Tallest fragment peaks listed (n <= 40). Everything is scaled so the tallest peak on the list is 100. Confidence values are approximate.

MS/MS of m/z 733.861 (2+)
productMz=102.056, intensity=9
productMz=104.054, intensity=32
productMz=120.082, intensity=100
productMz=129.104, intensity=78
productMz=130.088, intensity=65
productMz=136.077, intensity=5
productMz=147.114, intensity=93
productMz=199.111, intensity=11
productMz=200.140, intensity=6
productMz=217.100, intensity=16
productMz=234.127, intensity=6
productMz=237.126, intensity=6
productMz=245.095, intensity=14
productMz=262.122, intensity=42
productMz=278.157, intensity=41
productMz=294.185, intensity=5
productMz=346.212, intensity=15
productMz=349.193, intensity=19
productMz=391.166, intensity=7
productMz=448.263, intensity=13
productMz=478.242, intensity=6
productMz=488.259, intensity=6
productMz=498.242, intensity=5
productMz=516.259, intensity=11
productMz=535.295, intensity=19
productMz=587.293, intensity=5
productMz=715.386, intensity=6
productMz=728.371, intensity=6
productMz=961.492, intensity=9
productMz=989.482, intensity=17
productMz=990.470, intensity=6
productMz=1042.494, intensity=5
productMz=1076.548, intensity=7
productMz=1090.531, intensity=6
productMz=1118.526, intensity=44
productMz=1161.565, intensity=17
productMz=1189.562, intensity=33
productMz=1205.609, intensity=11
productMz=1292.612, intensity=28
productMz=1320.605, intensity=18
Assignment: unassigned
Neutral mass: 1465.707 Da

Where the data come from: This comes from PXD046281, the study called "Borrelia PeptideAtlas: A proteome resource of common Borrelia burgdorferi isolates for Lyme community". Species sampled: Borreliella burgdorferi. Sample details: strain: B31; time: stationary phase; method: Q Exactive.